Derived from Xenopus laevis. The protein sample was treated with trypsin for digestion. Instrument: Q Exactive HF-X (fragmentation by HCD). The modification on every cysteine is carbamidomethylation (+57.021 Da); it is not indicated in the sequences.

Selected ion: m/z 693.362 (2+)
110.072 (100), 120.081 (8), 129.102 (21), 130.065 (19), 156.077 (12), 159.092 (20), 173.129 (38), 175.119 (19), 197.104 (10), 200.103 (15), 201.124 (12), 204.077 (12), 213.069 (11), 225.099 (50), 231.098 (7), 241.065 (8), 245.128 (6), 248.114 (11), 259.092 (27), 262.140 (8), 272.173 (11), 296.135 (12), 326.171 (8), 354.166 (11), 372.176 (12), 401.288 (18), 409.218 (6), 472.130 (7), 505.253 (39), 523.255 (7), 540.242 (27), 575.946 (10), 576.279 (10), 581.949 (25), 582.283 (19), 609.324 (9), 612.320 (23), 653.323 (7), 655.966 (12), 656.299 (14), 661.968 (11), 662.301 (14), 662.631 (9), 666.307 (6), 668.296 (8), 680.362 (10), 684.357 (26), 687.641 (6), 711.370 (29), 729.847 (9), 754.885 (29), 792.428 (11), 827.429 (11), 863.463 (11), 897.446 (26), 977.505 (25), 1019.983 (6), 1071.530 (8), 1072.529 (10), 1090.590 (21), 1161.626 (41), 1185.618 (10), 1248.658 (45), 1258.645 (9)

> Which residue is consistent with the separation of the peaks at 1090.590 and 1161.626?
Measured gap 71.036 versus residue mass 71.037: a match to alanine (A).

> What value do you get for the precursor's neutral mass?
Taking the proton mass 1.00728 off the m/z and then multiplying by 2 gives 1384.709 Da.

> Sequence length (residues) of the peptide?
It has 12 residues.

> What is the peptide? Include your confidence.
HSALNAFEDLIR, 0.99

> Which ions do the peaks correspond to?
H immonium 110.072, F immonium 120.081, y(1) 175.119, a(2) 197.104, b(2) 225.099, b(3) 296.135, y(3) 401.288, b(4) 409.218, b(5)-18 505.253, p-18^2 684.357, y(6) 792.428, y(7) 863.463, y(8) 977.505, y(9) 1090.590, y(10) 1161.626, y(11) 1248.658

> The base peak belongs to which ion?
The signal at m/z 110.072 is annotated H immonium: the immonium ion of histidine.

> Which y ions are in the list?
y1, y3, y6, y7, y8, y9, y10 and y11.

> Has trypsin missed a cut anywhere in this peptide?
There are none.